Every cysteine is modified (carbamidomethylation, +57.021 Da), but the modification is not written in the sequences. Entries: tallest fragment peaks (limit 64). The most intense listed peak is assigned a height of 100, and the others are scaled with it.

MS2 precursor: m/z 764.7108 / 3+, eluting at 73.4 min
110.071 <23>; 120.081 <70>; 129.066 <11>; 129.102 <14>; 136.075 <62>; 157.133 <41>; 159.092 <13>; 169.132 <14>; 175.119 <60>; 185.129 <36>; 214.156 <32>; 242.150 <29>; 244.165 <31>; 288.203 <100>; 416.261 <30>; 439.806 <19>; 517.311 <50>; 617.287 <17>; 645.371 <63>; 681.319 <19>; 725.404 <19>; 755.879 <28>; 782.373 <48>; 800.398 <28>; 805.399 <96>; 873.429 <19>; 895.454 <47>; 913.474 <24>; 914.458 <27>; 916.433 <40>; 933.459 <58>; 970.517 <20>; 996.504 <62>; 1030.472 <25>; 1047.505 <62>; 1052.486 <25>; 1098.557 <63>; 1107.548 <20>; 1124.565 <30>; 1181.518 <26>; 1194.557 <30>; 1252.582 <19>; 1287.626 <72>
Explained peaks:
175.119 y1 +R
288.203 y2 +L
416.261 y3 +Q
517.311 y4 +T
645.371 y5 +Q
805.399 y6 +C
933.459 y7 +Q
1047.505 y8 +N
1194.557 y9 +F
185.129 b2 +LA
800.398 b7
913.474 b8 +L
1098.557 b10 +GQ
916.433 y7-NH3
1030.472 y8-NH3
681.319 y11-H2O 2+
782.373 b7-H2O
895.454 b8-H2O
157.133 a2
214.156 int. QL-CO
242.150 int. QL
110.071 Imm-H
120.081 Imm-F
136.075 Imm-Y
Call: LALSYHDLGQFNQCQTQLR
Probability correct: 99%
Chemical formula: C99H154N30O31S
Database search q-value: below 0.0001
Organism: Toxoplasma gondii

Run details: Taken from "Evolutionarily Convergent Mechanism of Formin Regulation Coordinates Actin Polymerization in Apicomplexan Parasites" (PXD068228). The sample comes from Toxoplasma gondii ME49. Sample conditions: strain: ME49; extract: in-gel tryptic digest. The protease here was trypsin. Spectrometer: Orbitrap Eclipse.